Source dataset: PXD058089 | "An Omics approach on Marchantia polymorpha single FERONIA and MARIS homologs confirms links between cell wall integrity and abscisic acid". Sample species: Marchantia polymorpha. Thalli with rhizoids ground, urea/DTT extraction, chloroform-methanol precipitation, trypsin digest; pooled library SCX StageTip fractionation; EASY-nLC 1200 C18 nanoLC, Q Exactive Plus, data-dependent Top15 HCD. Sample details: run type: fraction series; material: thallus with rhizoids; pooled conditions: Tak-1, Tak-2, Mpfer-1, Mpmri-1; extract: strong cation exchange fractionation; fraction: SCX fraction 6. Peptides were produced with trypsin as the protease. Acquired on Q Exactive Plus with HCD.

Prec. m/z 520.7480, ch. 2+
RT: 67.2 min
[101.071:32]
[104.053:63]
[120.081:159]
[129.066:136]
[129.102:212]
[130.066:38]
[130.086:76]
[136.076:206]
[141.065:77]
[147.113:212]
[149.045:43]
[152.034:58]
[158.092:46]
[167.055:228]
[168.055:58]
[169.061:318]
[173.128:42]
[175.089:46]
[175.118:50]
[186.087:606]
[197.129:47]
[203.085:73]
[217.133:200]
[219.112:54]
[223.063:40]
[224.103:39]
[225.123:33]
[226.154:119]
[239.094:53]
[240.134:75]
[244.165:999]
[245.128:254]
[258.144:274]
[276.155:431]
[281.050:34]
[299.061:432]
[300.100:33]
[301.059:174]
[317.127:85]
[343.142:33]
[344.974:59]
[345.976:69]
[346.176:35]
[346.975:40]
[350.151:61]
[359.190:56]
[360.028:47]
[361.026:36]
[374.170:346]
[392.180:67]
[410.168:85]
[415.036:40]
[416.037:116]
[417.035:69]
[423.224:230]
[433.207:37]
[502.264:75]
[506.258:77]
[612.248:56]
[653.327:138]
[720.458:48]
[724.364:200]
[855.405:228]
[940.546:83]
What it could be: {"GQMAFFDPK": 0.99}
Mods: none; Monoisotopic mass: 1039.4797 Da; Precursor error: +1.7 ppm; Bonds covered: 7 of 8; Protein: sulfate adenylyltransferase (AXG93_2767s1070, A0A176VUX1); Protein positions: 435-443; Residues the ladder does not order: G1-Q2
Fragment annotation:
y1	147.113
y2	244.165
y3	359.190
y4	506.258
y5	653.327
y6	724.364
y7	855.405
b2	186.087
b3	317.127
y1-H2O	129.102
y1-NH3	130.086
y2-H2O	226.154
b2-NH3	169.061
b3-NH3	300.100
a2	158.092
int. MAF	350.151
int. FFD	410.168
imm(Q)	101.071
imm(M)	104.053
imm(F)	120.081